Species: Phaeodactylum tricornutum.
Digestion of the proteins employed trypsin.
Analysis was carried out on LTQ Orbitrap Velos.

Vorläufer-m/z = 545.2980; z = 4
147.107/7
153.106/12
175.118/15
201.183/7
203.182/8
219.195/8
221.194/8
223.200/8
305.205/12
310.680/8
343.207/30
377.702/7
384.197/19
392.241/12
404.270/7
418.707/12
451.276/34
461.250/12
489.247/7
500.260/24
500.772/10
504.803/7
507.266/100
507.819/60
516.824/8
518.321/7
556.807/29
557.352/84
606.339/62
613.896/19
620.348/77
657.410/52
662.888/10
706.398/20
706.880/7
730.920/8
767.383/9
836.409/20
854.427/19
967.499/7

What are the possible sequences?
* (itraq8)-SDLM(ox)SIVLGK(itraq8)S(ph)PAR (high, 99%)

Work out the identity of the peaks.
y1 at 175.118 | y3 at 343.207 | b1 at 392.241 | y6-H3PO4++ at 451.276 | y6++ at 500.260 | b2 at 507.266 | y7-H3PO4++ at 507.819 | y7++ at 556.807 | y8-H3PO4++ at 557.352 | y8++ at 606.339 | y9-H3PO4++ at 613.896 | b3 at 620.348 | y10-H3PO4++ at 657.410 | y9++ at 662.888 | y10++ at 706.398 | y11-H3PO4++ at 730.920 | b4 at 767.383 | b5-H2O at 836.409 | b5 at 854.427 | b6 at 967.499

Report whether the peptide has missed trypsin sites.
Yes; the enzyme missed 1, after K10.

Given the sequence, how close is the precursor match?
The computed m/z is 545.3008; the error is therefore -5.1 ppm.